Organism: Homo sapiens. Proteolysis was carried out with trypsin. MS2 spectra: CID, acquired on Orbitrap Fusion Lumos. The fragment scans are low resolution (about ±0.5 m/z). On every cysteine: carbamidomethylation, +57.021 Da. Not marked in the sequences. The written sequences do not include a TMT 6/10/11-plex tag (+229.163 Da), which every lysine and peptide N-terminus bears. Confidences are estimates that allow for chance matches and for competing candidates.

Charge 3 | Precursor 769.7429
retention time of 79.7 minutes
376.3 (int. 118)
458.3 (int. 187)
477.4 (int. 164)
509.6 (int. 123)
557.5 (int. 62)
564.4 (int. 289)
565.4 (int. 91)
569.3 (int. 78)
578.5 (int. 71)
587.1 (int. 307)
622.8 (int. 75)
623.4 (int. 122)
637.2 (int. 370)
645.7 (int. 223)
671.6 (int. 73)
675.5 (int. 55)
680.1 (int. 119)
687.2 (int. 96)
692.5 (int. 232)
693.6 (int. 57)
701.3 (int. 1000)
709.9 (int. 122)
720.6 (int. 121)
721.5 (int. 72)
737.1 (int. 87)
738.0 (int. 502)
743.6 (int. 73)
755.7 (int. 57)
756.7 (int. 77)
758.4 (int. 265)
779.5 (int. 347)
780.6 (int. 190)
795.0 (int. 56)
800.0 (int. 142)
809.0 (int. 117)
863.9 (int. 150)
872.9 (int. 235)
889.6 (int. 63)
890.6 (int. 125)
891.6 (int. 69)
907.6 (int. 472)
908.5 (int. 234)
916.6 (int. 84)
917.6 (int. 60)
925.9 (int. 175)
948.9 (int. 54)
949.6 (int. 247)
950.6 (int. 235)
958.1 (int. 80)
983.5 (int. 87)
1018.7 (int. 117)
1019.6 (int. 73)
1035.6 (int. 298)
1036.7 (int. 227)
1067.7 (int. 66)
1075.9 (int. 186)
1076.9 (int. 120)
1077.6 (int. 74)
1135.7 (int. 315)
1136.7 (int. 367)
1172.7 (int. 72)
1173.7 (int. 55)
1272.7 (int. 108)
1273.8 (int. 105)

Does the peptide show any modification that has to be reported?
None.

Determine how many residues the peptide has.
Residues: 15.

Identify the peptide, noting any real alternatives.
LDVYTQWHQQSQSTK
ID confidence: secure

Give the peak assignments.
y1 376.3, b2 458.3, y2 477.4, b3 557.5, y3 564.4, y3 M+1 565.4, y8^2 587.1, b8^2 637.2, y4-17 675.5, y9^2 680.1, y4 or a4 692.5, b9^2 701.3, y5 779.5, y5 M+1 780.6, b12^2 872.9, y6-18 889.6, y6-17 890.6, y6-17 M+1 891.6, y6 907.6, y6 M+1 908.5, y13^2 925.9, b6 949.6, y7 1035.6, y7 M+1 1036.7, b7 1135.7, y8 1172.7, y8 M+1 1173.7, b8 1272.7, b8 M+1 1273.8

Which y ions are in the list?
y1, y2, y3, y5, y6, y7, y8, y9 and y13.

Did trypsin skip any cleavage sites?
Zero.

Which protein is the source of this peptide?
Palladin (PALLD, Q8WX93), residues 1323 to 1337.

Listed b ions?
b2, b3, b6, b7, b8, b9 and b12.